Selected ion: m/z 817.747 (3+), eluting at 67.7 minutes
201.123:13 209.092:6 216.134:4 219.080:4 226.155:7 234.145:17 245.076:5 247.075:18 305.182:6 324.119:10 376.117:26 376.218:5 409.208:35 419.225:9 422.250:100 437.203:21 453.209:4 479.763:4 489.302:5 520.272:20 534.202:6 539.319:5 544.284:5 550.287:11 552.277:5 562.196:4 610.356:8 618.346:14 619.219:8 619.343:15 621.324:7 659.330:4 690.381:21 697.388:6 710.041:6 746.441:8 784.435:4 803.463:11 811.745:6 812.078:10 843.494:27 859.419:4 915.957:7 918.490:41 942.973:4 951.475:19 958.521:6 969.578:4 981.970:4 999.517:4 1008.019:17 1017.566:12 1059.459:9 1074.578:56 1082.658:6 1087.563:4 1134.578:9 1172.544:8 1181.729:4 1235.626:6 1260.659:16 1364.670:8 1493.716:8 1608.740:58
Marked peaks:
m/z 234.15: y2
m/z 305.18: y3
m/z 376.22: y4
m/z 489.30: y5
m/z 618.35: y6
m/z 746.44: y7
m/z 843.49: y8
m/z 422.25: y8++
m/z 958.52: y9
m/z 479.76: y9++
m/z 1087.56: y10
m/z 544.28: y10++
m/z 659.33: y12++
m/z 859.42: y15++
m/z 915.96: y16++
m/z 951.48: y17++
m/z 1008.02: y18++
m/z 710.04: y19+++
m/z 209.09: b2
m/z 324.12: b3
m/z 437.20: b4
m/z 550.29: b5
m/z 621.32: b6
m/z 1134.58: b10
m/z 1235.63: b11
m/z 1364.67: b12
m/z 1493.72: b13
m/z 1608.74: b14
m/z 981.97: b17++
m/z 216.13: y2-H2O
m/z 409.21: a4
m/z 811.75: precursor-H2O+++
m/z 812.08: precursor-NH3+++
m/z 226.16: internal-PK
m/z 245.08: internal-DE
m/z 539.32: internal-PKELA
m/z 610.36: internal-PKELAA
Best match: [-17.0265]-QPDILALRDETEEDPKELAASK, probability 99%
Modifications: cyclisation to pyroglutamate on the N-terminus
Calculated mass: 2450.2177 Da
Share of listed intensity explained: 59%
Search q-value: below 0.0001
Source protein: Succinate--CoA ligase [ADP-forming] subunit beta (sucC, A1AZH7)
Protein's organism: Paracoccus denitrificans
Precursor neutral mass: 2450.219 Da
Probably co-isolated: MDEWGVDIAVTGSQK, 2+, precursor 818.38. Ions: b2 247.08, b3 376.12, y4 419.23, y5 520.27, b4 562.20, b5 619.22, y6 619.34, y7 690.38, y8 803.46, y9 918.49, y11 1074.58, y12 1260.66

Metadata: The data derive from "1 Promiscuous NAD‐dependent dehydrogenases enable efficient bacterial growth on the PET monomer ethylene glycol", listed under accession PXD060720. Species of origin: Paracoccus denitrificans SD1. Experimental condition: material: cells. The digestion used trypsin. Instrument: Orbitrap Exploris 480; fragmentation: HCD.